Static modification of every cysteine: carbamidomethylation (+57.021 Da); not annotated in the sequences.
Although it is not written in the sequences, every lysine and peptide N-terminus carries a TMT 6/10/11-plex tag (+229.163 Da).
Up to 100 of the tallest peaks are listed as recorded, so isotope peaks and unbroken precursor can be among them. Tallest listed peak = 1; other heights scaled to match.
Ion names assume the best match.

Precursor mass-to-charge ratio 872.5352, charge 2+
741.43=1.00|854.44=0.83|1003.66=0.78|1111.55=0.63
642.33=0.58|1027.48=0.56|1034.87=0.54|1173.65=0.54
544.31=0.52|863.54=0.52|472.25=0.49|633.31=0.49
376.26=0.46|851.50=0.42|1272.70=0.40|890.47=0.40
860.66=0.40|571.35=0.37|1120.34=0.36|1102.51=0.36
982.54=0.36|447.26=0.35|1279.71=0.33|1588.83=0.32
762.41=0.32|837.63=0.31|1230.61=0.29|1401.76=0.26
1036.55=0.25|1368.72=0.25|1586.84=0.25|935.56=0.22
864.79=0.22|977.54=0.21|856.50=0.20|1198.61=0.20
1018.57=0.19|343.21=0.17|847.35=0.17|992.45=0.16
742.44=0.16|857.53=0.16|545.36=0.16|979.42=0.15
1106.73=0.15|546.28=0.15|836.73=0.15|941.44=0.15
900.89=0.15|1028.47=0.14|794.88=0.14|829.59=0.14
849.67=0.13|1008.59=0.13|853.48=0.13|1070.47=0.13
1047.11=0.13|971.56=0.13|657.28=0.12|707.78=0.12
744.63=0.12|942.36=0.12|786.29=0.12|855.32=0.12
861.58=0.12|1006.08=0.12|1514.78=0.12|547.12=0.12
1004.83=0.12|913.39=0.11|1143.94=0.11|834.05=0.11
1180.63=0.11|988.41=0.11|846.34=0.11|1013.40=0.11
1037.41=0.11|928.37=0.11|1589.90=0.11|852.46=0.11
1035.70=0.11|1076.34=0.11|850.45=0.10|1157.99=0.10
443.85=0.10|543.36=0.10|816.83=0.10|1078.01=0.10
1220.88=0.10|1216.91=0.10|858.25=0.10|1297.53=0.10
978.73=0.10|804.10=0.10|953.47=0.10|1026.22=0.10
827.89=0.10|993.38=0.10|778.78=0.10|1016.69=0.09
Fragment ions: 343.21 is b_1+, 376.26 is y_1+, 447.26 is y_2+, 472.25 is b_2+, 543.36 is a_3+, 571.35 is b_3+, 633.31 is y_4+, 642.33 is b_4+, 741.43 is b_5+, 742.44 is b_5+ isotope, 762.41 is y_5+, 854.44 is b_6+, 855.32 is b_6+ isotope, 863.54 is p-H2O++, 890.47 is y_6+, 982.54 is b_7+, 1003.66 is y_7+, 1004.83 is y_7+ isotope, 1102.51 is y_8+, 1111.55 is b_8+, 1173.65 is y_9+, 1180.63 is b_9-H2O+, 1198.61 is b_9+, 1272.70 is y_10+, 1279.71 is b_10-H2O+, 1368.72 is b_11+, 1401.76 is y_11+
Match: LEVAVLQESVAK - 99%
PTMs: only the fixed ones
Precursor mass error: +0.6 ppm
Explained intensity: 47%
Bond coverage: 11 of 11
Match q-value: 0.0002
Protein match: Proline dehydrogenase 1, mitochondrial (PRODH, O43272)
Position in protein: 277-288
Species: Homo sapiens
Measured neutral mass: 1743.056 Da
Order not fixed by the main ion series: none

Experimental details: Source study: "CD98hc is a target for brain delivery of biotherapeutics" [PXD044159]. In terms of species, the sample is from Homo sapiens. The study engineers an Fc-based transport vehicle binding CD98hc (SLC3A2) to carry antibodies across the blood-brain barrier, and characterises its kinetics and biodistribution in knock-in mice and cynomolgus monkeys. These runs are TMT-multiplexed proteomics of isolated brain vessels (capillaries), likely used to profile membrane transporter targets such as CD98hc at the blood-brain barrier. The runs are two TMT sets, each split into 8 high-pH fractions. Protein cleavage by trypsin. Spectra from Orbitrap Fusion, fragmentation method CID. Fragment tolerance: 0.5 m/z.